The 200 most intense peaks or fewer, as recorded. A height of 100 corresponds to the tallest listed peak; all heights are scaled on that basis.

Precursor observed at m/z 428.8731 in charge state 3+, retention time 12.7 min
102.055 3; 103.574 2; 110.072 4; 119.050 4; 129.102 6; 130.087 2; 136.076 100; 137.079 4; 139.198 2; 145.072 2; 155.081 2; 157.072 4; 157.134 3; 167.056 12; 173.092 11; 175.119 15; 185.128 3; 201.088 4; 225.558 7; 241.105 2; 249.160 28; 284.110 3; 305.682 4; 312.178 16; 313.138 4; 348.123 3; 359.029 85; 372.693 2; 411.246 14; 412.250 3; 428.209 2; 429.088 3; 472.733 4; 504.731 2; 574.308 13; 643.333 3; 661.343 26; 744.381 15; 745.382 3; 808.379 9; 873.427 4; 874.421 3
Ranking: {"YLAEM[Oxidation]SYVHR": "secure"}
Elemental formula: C57H85N15O17S
Theoretical neutral mass: 1283.5969 Da
Precursor error: +0.5 ppm
Bond coverage: 7 of 9
Taxon: Mus musculus
Residues whose order the peaks leave open: Y1-L2, A3-E4
Assigned peaks: 175.119 -> y1, 312.178 -> y2, 411.246 -> y3, 574.308 -> y4, 661.343 -> y5, 808.379 -> y6, 504.731 -> y8(2+), 643.333 -> y5-18, 744.381 -> y6-64, 873.427 -> y7-64, 472.733 -> y8-64(2+), 249.160 -> a2, 157.134 -> int. LA-28, 173.092 -> int. AE-28, 185.128 -> int. LA, 201.088 -> int. AE, 348.123 -> int. AEM[Oxidation], 102.055 -> E immonium, 110.072 -> H immonium, 136.076 -> Y immonium, 137.079 -> Y immonium M+1, 412.250 -> y3 M+1, 745.382 -> y6-64 M+1

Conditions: The sample originates from Mus musculus. A biotinylated, photoreactive chemoproteomics probe mimicking the osteogenic oxysterol 20(S)-hydroxycholesterol was used to map its protein interactors in membranes of living mouse fibroblasts. Probe pulldowns with competition by 20(S)-hydroxycholesterol and related sterols were quantified by TMT multiplexing or label-free analysis. The sample: strain: NIH3T3; material: cell lysate; extract: biotinylated 20(S)-hydroxycholesterol probe pulldown. The protein sample was treated with trypsin for digestion. Fragmented by HCD.